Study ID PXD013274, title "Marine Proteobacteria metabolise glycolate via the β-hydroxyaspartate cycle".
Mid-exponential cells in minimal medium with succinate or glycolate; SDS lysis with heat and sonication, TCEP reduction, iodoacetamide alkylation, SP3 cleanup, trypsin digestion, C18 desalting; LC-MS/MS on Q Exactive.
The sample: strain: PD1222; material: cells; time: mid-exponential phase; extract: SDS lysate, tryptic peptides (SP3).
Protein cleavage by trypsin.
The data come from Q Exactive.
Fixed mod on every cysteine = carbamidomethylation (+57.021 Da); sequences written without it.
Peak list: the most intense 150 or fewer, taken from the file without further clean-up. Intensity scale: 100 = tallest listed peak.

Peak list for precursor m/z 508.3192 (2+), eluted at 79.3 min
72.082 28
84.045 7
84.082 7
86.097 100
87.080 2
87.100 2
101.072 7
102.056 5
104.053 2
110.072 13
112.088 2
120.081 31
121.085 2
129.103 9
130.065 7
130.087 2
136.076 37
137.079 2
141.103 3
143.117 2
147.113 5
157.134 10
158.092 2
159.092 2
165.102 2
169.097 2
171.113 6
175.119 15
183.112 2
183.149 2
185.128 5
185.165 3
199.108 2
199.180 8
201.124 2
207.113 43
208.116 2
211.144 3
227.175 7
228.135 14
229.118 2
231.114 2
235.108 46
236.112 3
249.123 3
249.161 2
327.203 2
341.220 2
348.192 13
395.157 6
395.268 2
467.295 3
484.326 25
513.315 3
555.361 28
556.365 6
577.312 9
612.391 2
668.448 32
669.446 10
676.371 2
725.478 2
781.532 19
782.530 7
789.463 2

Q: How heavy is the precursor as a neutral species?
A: Computed: 1014.624 Da. Method: (m/z − 1.00728) × 2.

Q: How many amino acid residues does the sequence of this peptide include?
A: Number of residues: 9.

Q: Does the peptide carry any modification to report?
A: Negative.

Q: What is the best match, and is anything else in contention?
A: AYLLAPIVR
Chance of being right: 99%

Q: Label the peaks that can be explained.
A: 175.119 [y1], 484.326 [y4], 555.361 [y5], 668.448 [y6], 781.532 [y7], 235.108 [b2], 348.192 [b3], 158.092 [y1-NH3], 467.295 [y4-NH3], 207.113 [a2], 141.103 [AP-CO internal], 157.134 [LA-CO internal], 169.097 [AP internal], 183.149 [PI-CO internal], 185.128 [LA internal], 199.180 [LL-CO internal], 211.144 [PI internal], 227.175 [LL internal], 395.268 [LLAP internal], 72.082 [imm V], 86.097 [imm L/I], 112.088 [imm R-NH3], 136.076 [imm Y], 87.100 [imm L/I 13C], 137.079 [imm Y 13C], 208.116 [a2 13C], 236.112 [b2 13C], 556.365 [y5 13C], 669.446 [y6 13C], 782.530 [y7 13C]

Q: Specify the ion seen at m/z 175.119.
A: At m/z 175.119: y1, corresponding to the last residue (R), charge 1+.

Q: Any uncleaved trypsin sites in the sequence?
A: Missed sites: 0.

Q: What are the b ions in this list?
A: b2 and b3.